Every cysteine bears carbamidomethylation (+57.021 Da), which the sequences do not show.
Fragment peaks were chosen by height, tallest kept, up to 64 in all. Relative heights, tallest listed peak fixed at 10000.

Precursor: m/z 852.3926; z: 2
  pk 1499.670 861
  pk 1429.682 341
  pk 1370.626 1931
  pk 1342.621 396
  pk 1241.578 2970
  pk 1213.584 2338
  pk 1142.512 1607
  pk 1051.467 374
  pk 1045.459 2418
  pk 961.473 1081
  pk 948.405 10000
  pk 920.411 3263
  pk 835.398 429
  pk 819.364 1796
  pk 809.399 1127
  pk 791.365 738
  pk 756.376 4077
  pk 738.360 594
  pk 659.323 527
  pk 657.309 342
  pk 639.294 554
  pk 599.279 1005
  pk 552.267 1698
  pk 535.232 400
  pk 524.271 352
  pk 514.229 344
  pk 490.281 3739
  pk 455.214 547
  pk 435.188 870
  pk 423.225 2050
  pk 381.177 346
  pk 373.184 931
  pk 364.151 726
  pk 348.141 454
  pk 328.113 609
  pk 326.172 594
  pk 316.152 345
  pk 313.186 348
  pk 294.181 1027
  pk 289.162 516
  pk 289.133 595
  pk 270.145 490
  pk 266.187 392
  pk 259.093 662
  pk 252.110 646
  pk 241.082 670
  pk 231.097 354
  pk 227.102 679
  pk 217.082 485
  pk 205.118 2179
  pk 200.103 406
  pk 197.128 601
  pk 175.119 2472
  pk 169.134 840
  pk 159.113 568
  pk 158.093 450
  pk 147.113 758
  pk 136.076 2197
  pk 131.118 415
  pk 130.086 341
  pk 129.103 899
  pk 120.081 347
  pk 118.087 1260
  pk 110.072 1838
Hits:
  SERPEGYEPPVQ[Deamidated]ESV: near certain
PTMs: deamidation on Q12 | Chemical formula: C73H110N18O29 | Precursor mass error: +1.2 ppm | Bonds covered: 11 of 14 | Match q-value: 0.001 | Protein: Small ribosomal subunit protein eS1 (Q95V35) | Protein positions: 250-264 | Taxon: Spodoptera frugiperda
Ions assigned:
ion	m/z
y1	118.09
y2	205.12
y6	659.32
y7	756.38
b2	217.08
b3	373.18
b5	599.28
b7	819.36
b8	948.41
b9	1045.46
b10	1142.51
b11	1241.58
b12	1370.63
b13	1499.67
y3-H2O	316.15
y7-H2O	738.36
b9-H2O++	514.23
a7	791.37
a8	920.41
a11	1213.58
a12	1342.62
internal PV-CO	169.13
internal PV	197.13
internal PE	227.10
internal Q[Deamidated]E-CO	231.10
internal Q[Deamidated]E-H2O	241.08
internal Q[Deamidated]E	259.09
internal PPV	294.18
internal PVQ[Deamidated]	326.17
internal EPPV	423.23
internal PVQ[Deamidated]E	455.21
internal PPVQ[Deamidated]E	552.27
internal PPVQ[Deamidated]ES	639.29
Y immonium	136.08

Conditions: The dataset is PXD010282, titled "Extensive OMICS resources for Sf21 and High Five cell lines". Species listed for the study: Spodoptera frugiperda and Trichoplusia ni. Conditions of this sample: strain: Sf21; material: cells; extract: tryptic peptides, high pH reversed-phase prefractionated; method: MaxQuant Andromeda peak list, HCD FTMS. Proteolysis was carried out with trypsin. Where isotope peaks gave a fragment's charge, it was converted to its singly charged m/z.